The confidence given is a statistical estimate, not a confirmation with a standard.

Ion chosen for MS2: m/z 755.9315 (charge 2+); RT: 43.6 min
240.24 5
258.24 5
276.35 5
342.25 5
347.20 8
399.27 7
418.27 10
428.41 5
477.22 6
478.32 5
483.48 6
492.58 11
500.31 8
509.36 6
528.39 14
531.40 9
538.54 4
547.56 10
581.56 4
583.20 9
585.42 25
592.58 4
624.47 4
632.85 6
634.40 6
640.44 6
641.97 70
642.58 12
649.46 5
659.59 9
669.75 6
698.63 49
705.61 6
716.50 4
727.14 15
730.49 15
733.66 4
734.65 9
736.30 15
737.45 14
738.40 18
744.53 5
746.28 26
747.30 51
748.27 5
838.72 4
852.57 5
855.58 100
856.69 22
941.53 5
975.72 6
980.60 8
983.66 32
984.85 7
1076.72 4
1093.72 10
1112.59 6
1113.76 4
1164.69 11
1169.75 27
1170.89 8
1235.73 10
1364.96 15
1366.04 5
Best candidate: DILGEKPVQIAAEK 0.99
Modifications: none
Calculated mass: 1509.8403 Da
Matched intensity: 71%
Cleavages seen: 12 of 13
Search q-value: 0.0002
Observed mass: 1509.848 Da
Stretches of unproven order: P7-V8
Assigned peaks:
y2-H2O	258.24
y2	276.35
b3	342.25
y3	347.20
b4	399.27
y4	418.27
y8++	428.41
y9++	492.58
a5	500.31
b5	528.39
y5	531.40
b10++	547.56
b11++	583.20
y11++	585.42
y12++	641.97
y6	659.59
y13++	698.63
precursor-H2O++	747.30
b8	852.57
y8	855.58
y8 13C	856.69
b9	980.60
y9	983.66
y9 13C	984.85
b10-NH3	1076.72
b10	1093.72
y10	1112.59
y10 13C	1113.76
b11	1164.69
y11	1169.75
y11 13C	1170.89
b12	1235.73
b13	1364.96
b13 13C	1366.04

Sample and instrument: Source species: Acidithiobacillus caldus. The sample: strain: DSM 8584; genome: GCF_000175575.2; setting: axenic continuous culture, 38 °C; medium: Mackintosh basal salt medium with 5 mM potassium tetrathionate, pH 2.0. The peptides come from proteins digested with trypsin. MS/MS on LTQ Orbitrap Elite, fragmentation by CID. Fragment masses are of low resolution, good to about 0.5 m/z.